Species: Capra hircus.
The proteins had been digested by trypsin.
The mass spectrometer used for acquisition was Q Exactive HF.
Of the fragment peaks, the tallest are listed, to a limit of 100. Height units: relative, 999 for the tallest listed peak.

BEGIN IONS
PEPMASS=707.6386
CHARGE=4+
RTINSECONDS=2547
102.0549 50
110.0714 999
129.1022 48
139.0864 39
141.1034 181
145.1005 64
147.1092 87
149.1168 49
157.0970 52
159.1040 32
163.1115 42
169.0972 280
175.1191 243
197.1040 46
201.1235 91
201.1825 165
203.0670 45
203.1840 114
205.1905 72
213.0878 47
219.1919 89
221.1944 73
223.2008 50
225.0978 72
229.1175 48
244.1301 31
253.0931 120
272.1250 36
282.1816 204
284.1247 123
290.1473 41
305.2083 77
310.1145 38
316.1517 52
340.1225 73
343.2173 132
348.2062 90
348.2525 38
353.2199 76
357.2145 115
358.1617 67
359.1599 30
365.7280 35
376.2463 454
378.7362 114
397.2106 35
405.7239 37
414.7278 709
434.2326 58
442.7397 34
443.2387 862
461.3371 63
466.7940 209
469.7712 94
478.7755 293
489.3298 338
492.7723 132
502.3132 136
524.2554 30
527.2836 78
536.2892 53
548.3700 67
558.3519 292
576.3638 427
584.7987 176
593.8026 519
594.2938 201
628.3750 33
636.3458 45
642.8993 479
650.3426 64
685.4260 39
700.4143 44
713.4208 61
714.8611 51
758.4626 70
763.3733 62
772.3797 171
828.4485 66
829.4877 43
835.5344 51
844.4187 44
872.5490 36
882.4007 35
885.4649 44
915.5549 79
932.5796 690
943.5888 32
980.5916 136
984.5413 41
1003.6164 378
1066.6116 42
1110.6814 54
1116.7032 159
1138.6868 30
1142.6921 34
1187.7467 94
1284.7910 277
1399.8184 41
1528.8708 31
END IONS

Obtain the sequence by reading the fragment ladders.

For precursor m/z 707.6386 and charge 4+: neutral mass 2826.525 Da.

From the C-terminus, the y series, with water plus one proton (19.018) as its origin:
y1 175.1191: +156.1013 = R
y2 290.1473: +115.0282 = D
y4 835.5344: +545.3871 = possibly K(+304.21) + L/I (order not shown)
y5 932.5796: +97.0452 = P
y6 1003.6164: +71.0368 = A
y7 1116.7032: +113.0868 = L/I
y8 1187.7467: +71.0435 = A
y9 1284.7910: +97.0443 = P
y10 1399.8184: +115.0274 = D
y11 1528.8708: +129.0524 = E
From the end of the y ladder to the whole peptide (MH+): 1298.66 = a stretch of undetermined residues

b ions read from the N-terminal end; the starting point is a proton (1.007):
b1 376.2463: +375.2390 = A with the terminal +304.21
b2 489.3298: +113.0835 = L/I
b3 576.3638: +87.0340 = S
b4 713.4208: +137.0570 = H
b5 828.4485: +115.0277 = D
b6 885.4649: +57.0164 = G
b7 984.5413: +99.0764 = V

Given the precursor mass, the b ion at 984.5413 and the y ion at 1528.8708 break bonds that are 315.13 apart: possibly E + W (order not shown)

The steps fix (+304.21)-ALSHDGV{315.13}EDPALAP{545.3871}DR, where a mass stands for residues that they leave open. L = Leu or Ile.

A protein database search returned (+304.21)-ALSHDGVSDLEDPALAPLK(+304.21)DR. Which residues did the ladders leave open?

315.13: SDL, 315.143 by calculation
545.3871: LK(+304.21), 545.384 by calculation
Peptide mass: 2826.534 Da (calculated).

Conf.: firm
Fragment assignments:
110.0714	imm H
443.2387	b(6)++
414.7278	b(5)++
932.5796	y(5)+
593.8026	b(9)++
642.8993	y(9)++
376.2463	b(1)+
576.3638	b(3)+
1003.6164	y(6)+
489.3298	b(2)+
558.3519	b(3)-H2O+
169.0972	PA internal
1284.7910	y(9)+
175.1191	y(1)+
466.7940	y(5)++
282.1816	PAL internal
141.1034	PA-CO internal
584.7987	b(9)-H2O++
772.3797	b(12)++
1116.7032	y(7)+
502.3132	y(6)++
492.7723	b(7)++
284.1247	DPA internal
253.0931	HD internal
357.2145	b(4)++
1187.7467	y(8)+
201.1235	LS internal
348.2062	b(4)-H2O++
915.5549	y(5)-NH3+
527.2836	b(8)-H2O++
353.2199	PALA internal
340.1225	SHD internal
225.0978	SH internal
548.3700	a(3)+
358.1617	DLE internal
828.4485	b(5)+
650.3426	b(10)++
461.3371	a(2)+
763.3733	b(12)-H2O++
713.4208	b(4)+
434.2326	b(6)-H2O++
536.2892	b(8)++
157.0970	GV internal
316.1517	SDL internal
835.5344	y(4)+
714.8611	b(11)++
102.0549	imm E
129.1022	GV-CO internal
229.1175	DL internal
213.0878	DP internal
197.1040	SH-CO internal
203.0670	SD internal
700.4143	y(10)++
885.4649	b(6)+
1399.8184	y(10)+
290.1473	y(2)+
984.5413	b(7)+
685.4260	a(4)+
348.2525	a(1)+
310.1145	HDG internal
405.7239	b(5)-H2O++
272.1250	DGV internal
1528.8708	y(11)+
244.1301	GVS internal